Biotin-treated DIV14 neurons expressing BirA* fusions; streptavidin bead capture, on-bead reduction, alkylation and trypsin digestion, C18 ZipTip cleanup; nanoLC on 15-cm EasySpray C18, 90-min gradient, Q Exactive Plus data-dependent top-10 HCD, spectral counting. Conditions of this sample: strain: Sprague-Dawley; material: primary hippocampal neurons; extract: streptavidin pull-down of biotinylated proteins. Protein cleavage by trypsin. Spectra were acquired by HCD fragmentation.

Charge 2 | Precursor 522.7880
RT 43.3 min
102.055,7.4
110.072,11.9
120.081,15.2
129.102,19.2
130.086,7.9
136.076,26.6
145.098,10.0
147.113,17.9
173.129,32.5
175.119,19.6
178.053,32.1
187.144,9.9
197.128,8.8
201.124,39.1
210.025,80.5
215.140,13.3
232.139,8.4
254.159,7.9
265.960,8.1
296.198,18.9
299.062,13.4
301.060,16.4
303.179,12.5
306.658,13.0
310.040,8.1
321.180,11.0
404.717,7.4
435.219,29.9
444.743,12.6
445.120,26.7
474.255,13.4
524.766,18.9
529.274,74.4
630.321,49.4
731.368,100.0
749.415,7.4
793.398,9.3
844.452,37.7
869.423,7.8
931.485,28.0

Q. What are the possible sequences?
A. LSITTPEQR
Confidence: secure, 99%
Runners-up: none found

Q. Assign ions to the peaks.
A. 731.368 -> y6, 529.274 -> y4, 630.321 -> y5, 201.124 -> b2, 844.452 -> y7, 173.129 -> a2, 931.485 -> y8, 175.119 -> y1, 296.198 -> b3-H2O, 215.140 -> IT internal, 306.658 -> y5-H2O++, 303.179 -> y2, 187.144 -> IT-CO internal, 197.128 -> IT-H2O internal, 102.055 -> E immonium

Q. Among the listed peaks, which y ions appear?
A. y1, y2, y4, y5, y6, y7 and y8.

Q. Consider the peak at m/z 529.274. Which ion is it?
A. Peak m/z 529.274 -> y4: the last 4 residues (PEQR), charge 1+.

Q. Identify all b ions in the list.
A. b2.

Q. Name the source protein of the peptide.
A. Coxsackievirus and adenovirus receptor homolog (Cxadr, Q9R066), residues 20 to 28.